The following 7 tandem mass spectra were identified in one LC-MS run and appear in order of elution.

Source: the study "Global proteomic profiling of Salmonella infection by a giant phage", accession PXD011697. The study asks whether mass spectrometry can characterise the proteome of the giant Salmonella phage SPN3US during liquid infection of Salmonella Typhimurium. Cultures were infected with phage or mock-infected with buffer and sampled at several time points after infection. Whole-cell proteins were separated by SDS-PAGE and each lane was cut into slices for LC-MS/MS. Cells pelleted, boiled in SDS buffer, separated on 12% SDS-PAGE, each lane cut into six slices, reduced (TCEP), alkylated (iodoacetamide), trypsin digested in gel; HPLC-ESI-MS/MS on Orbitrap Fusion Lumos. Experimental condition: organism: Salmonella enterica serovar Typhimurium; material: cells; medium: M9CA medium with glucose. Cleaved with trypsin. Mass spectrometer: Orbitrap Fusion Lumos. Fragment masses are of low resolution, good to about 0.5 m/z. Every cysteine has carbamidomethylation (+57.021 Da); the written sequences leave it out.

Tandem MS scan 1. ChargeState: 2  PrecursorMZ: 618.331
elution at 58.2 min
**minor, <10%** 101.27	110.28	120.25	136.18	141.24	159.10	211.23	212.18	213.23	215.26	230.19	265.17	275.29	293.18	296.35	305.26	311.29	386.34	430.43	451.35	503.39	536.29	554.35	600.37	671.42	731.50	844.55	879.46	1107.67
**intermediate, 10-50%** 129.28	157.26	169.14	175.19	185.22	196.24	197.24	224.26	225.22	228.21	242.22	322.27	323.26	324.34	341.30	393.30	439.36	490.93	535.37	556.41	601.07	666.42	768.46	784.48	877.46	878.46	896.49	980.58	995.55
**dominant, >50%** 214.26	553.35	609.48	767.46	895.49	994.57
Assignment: QLVQTICAFR
Reliability: very strong
Modifications: only the fixed ones
Molecular formula: C54H90N16O15S
Bonds covered: 9 of 9
Ion assignments:
101.27: a_1
120.25: F immonium
157.26: y_1-H2O
175.19: y_1
214.26: a_2
224.26: b_2-H2O
242.22: b_2
305.26: y_2-NH3
322.27: y_2
323.26: b_3-H2O
341.30: b_3
393.30: y_3
451.35: b_4-H2O
535.37: y_4-H2O
553.35: y_4
609.48: p-H2O++
666.42: y_5
767.46: y_6
768.46: y_6 isotope
877.46: y_7-H2O
878.46: y_7-NH3
879.46: y_7-NH3 isotope
895.49: y_7
994.57: y_8
995.55: y_8 isotope
1107.67: y_9

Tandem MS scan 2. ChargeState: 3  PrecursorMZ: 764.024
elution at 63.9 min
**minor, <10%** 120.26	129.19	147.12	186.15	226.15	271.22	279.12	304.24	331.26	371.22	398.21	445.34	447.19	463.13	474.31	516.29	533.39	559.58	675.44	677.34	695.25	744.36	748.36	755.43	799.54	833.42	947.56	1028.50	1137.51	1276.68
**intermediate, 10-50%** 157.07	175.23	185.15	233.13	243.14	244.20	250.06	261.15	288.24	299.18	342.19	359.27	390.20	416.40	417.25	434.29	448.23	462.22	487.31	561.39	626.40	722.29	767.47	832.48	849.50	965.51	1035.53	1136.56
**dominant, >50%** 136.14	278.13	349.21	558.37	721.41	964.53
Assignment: YNAIVNQM[Oxidation]GM[Oxidation]TADQYAQALR
Reliability: very strong
Modifications: oxidation on M8 and oxidation on M10
Molecular formula: C96H152N28O33S2
Bonds covered: 16 of 19
Ion assignments:
136.14: Y immonium
157.07: y_1-H2O
175.23: y_1
250.06: a_2
261.15: b_2-NH3
271.22: y_2-NH3
278.13: b_2
288.24: y_2
331.26: b_3-H2O
342.19: y_3-NH3
349.21: b_3
359.27: y_3
434.29: a_4
445.34: b_4-NH3
462.22: b_4
463.13: b_4 isotope
487.31: y_4
558.37: y_5
561.39: b_5
675.44: b_6
721.41: y_6
722.29: y_6 isotope
744.36: y_13++
799.54: y_14-H2O++
832.48: y_7-NH3
833.42: y_7-NH3 isotope
849.50: y_7
947.56: y_8-NH3
964.53: y_8
965.51: y_8 isotope
1035.53: y_9
1136.56: y_10

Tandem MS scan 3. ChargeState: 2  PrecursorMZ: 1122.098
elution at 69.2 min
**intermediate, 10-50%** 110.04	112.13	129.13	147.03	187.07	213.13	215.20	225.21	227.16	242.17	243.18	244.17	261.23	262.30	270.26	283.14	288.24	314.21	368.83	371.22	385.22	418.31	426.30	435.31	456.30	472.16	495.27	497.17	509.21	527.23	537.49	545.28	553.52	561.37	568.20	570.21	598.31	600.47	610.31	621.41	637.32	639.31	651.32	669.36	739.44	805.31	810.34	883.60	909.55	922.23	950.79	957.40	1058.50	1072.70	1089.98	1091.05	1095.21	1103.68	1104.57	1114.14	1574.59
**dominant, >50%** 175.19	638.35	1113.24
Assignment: RLPGVDIAQSGGAGQNSSIFIR
Reliability: strong
Modifications: none
Molecular formula: C96H159N31O31
Bonds covered: 6 of 21
Ion assignments:
129.13: a_1
175.19: y_1
242.17: a_2
270.26: b_2
288.24: y_2
418.31: y_3-NH3
435.31: y_3
495.27: a_5
610.31: a_6
621.41: b_6-NH3
638.35: b_6
639.31: b_6 isotope
805.31: b_8-NH3 or b_17++
950.79: b_9
1113.24: p-H2O++

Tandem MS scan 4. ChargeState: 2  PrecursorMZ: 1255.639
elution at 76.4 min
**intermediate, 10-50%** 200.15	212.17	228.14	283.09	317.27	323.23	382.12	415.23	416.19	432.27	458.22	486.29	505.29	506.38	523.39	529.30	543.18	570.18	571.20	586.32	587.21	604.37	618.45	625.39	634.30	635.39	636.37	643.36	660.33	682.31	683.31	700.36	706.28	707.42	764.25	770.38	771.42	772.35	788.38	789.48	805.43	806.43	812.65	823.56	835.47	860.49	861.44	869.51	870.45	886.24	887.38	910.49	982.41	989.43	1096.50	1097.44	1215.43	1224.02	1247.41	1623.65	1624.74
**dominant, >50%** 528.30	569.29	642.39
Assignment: QVGM[Oxidation]ATLAVPIHSAEEAFNPNAVK
Reliability: very strong
Modifications: oxidation on M4
Molecular formula: C110H176N30O35S
Bonds covered: 12 of 23
Ion assignments:
200.15: a_2
228.14: b_2
317.27: y_3
415.23: b_4-NH3
432.27: b_4
486.29: b_5-NH3
528.30: y_5
529.30: y_5 isotope
586.32: b_6-H2O
587.21: b_6-NH3
604.37: b_6
625.39: y_6-NH3
642.39: y_6
643.36: y_6 isotope
700.36: b_7-NH3
707.42: y_13++
770.38: b_8-H2O
771.42: y_7-H2O or b_8-NH3
788.38: b_8
789.48: y_7
812.65: y_15++
860.49: y_8
861.44: y_8 isotope
869.51: b_9-H2O
887.38: b_9
989.43: y_9

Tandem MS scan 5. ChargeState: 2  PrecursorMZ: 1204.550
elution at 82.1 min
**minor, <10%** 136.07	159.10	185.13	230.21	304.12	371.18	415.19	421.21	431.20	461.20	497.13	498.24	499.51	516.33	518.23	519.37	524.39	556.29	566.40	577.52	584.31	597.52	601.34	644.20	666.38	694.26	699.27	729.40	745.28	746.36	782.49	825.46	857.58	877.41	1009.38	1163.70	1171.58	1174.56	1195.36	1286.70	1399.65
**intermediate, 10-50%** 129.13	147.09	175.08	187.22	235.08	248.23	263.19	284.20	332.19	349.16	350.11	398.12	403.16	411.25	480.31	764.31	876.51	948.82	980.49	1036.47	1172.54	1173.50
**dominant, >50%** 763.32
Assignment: FDSVSM[Oxidation]YYLLHCLPGEMTTK
Reliability: very strong
Modifications: oxidation on M6
Molecular formula: C107H162N24O33S3
Bonds covered: 14 of 19
Ion assignments:
129.13: y_1-H2O
136.07: Y immonium
147.09: y_1
230.21: y_2-H2O
235.08: a_2
248.23: y_2
263.19: b_2
332.19: y_3-NH3 or b_3-H2O
349.16: y_3
350.11: b_3
421.21: a_4
431.20: b_4-H2O
480.31: y_4
518.23: b_5-H2O
666.38: y_6
745.28: y_7-H2O
763.32: y_7
764.31: y_7 isotope
876.51: y_8
877.41: y_8 isotope
980.49: y_16++
1009.38: b_8
1036.47: y_9
1173.50: y_10
1174.56: y_10 isotope
1195.36: p-H2O++
1286.70: y_11
1399.65: y_12

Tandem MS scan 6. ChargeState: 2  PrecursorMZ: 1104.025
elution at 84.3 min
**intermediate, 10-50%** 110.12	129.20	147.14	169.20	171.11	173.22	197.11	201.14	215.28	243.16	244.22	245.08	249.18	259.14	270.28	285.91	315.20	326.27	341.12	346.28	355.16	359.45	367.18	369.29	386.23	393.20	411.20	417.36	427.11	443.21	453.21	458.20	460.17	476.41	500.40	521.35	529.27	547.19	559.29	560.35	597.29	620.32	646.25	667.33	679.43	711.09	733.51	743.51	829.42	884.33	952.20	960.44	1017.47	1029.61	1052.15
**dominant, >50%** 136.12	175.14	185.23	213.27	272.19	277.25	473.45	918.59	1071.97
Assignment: VSTDQDVGEQMVGQLFSNPR
Reliability: very strong
Modifications: none
Molecular formula: C92H147N27O34S
Bonds covered: 10 of 19
Ion assignments:
175.14: y_1
272.19: y_2
386.23: y_3
473.45: y_4
620.32: y_5
646.25: b_6
733.51: y_6
918.59: y_8
960.44: y_17++
1017.47: y_9

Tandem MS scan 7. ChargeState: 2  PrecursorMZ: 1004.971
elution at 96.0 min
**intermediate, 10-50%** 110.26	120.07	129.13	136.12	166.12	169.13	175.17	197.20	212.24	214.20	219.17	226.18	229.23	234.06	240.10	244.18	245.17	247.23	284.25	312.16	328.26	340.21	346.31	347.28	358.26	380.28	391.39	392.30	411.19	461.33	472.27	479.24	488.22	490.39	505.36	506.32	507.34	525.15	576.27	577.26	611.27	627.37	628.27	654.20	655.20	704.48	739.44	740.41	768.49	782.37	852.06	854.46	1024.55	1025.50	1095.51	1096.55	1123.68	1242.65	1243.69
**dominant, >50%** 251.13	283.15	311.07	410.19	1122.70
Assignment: M[Oxidation]YVDEIFAGLDYANFPK
Reliability: very strong
Modifications: oxidation on M1
Molecular formula: C94H133N19O28S
Bonds covered: 13 of 16
Ion assignments:
129.13: y_1-H2O
136.12: Y immonium
226.18: y_2-H2O
244.18: y_2
283.15: a_2
311.07: b_2
391.39: y_3
410.19: b_3
411.19: b_3 isotope
488.22: y_4-NH3
505.36: y_4
525.15: b_4
576.27: y_5
654.20: b_5
739.44: y_6
854.46: y_7
1024.55: y_9
1095.51: y_10
1096.55: y_10 isotope
1242.65: y_11